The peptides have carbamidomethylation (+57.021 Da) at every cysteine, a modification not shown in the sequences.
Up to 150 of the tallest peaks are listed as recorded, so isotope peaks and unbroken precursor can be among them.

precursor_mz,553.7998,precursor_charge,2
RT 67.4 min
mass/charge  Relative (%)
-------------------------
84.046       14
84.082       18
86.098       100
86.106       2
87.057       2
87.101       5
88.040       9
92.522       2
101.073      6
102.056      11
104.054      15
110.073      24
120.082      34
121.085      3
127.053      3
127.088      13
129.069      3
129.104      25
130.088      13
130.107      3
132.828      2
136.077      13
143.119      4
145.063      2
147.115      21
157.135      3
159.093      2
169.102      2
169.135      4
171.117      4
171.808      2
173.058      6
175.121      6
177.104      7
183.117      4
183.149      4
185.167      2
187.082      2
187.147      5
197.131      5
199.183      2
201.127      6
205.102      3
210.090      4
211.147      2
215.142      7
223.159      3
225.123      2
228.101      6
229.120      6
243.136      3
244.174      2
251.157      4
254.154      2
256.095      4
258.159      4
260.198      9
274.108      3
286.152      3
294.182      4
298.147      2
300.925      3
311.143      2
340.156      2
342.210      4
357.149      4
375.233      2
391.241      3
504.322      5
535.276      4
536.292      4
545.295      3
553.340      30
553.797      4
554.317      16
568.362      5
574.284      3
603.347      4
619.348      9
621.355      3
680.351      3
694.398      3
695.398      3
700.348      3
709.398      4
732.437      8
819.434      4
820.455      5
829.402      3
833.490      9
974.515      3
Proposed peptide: DGTTLDIMLK
Confidence: 99%
Formula: C47H83N11O17S
Error: +14.6 ppm
Intensity explained: 43%
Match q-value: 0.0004
Taxon: Homo sapiens
Residues the ladder does not order: D1-G2
Peak labels: 86.098 (L/I immonium) | 129.104 (y1-H2O+) | 147.115 (y1+) | 84.082 (K-NH3 immonium) | 104.054 (M immonium) | 130.088 (y1-NH3+) | 260.198 (y2+) | 88.040 (a1+) | 833.490 (y7+) | 619.348 (y5+) | 732.437 (y6+) | 173.058 (b2+) | 87.101 (L/I immonium iso1) | 504.322 (y4+) | 553.797 (p++) | 256.095 (b3-H2O+) | 357.149 (b4-H2O+) | 130.107 (y1-H2O+ iso1) | 274.108 (b3+) | 391.241 (y3+) | 974.515 (y9-NH3+) | 145.063 (a2+)

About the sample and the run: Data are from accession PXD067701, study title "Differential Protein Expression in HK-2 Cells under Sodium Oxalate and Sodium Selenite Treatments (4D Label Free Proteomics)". Species of origin: Homo sapiens. Conditions of this sample: strain: HK-2; material: cells; treatment: sodium oxalate. Proteins were cut into peptides with trypsin. Instrument: Q Exactive (fragmentation by HCD).